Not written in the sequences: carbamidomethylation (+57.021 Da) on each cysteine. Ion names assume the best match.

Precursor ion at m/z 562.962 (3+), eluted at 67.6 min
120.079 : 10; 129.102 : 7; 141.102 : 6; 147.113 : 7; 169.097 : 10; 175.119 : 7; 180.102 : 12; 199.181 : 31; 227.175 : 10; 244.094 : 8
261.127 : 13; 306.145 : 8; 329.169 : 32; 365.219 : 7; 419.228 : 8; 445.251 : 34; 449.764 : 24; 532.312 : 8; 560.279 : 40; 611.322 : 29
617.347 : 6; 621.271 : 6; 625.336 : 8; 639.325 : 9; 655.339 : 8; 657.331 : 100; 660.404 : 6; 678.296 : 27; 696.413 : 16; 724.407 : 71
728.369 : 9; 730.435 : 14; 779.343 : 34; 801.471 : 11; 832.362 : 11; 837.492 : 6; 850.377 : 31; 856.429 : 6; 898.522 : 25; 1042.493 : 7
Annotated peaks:
147.11: y(1)+
621.27: y(5)+
678.30: y(6)+
779.34: y(7)+
850.38: y(8)+
261.13: b(2)+
611.32: b(6)+
724.41: b(7)+
837.49: b(8)+
129.10: y(1)-H2O+
832.36: y(8)-H2O+
655.34: y(13)-H2O++
660.40: b(7)-CH4SO+
696.41: a(7)+
365.22: internal PPGL
Leading candidate: LM(ox)VPPGLLATGTDEEK
Match confidence: 0.99
Modified residues: oxidation on M2
Elemental formula: C73H123N17O26S
Monoisotopic mass: 1685.8546 Da
Matched intensity: 39%
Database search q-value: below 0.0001
Neutral mass: 1685.864 Da

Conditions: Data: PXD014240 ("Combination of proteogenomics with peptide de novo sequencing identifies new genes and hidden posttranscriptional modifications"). Organism: Sordaria macrospora. Sample details: strain: R19027 (wild type); genotype: wild type; genome: PRJNA391581; material: mycelium; time: 7 days; medium: BMM liquid medium; method: trypsin digestion, pH 8. Digestion protease: trypsin.